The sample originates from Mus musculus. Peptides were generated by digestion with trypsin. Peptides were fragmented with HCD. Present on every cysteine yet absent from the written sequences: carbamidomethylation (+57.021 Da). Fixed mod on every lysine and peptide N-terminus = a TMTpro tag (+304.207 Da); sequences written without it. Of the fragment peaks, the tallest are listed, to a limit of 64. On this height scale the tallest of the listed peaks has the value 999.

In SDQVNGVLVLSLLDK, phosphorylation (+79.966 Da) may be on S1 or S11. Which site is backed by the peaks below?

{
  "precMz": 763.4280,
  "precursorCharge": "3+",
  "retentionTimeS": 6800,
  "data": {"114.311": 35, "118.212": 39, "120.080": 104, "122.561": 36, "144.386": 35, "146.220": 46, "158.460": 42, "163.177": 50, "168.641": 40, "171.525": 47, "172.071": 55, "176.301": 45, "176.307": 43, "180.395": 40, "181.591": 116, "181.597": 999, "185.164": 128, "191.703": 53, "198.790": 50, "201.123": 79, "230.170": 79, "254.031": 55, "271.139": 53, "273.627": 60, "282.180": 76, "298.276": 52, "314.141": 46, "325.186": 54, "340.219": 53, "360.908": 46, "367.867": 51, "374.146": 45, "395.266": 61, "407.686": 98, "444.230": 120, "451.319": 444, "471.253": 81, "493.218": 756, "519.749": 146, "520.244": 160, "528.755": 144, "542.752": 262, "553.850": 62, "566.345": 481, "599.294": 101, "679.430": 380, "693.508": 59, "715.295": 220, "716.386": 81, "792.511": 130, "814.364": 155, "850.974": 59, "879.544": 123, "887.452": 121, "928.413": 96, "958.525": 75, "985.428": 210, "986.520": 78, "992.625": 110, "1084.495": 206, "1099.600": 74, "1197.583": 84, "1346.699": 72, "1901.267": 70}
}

The modification sits at S1, so the peptide is S[+79.9663]DQVNGVLVLSLLDK. S1, not S11, is consistent with b3 at 715.295, b6 at 985.428 and b7 at 1084.495.

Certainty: 0.99
Fragment annotation: y2 = 566.345; y1 = 451.319; y3 = 679.430; b3 = 715.295; b6 = 985.428; b7 = 1084.495; b4 = 814.364; y4 = 792.511; y5 = 879.544; b6-H3PO4 = 887.452; y6 = 992.625; b5 = 928.413; b8 = 1197.583; b4-H3PO4 = 716.386; b7-H3PO4 = 986.520; b8-H3PO4 = 1099.600; int VNG = 271.139; y3^2 = 340.219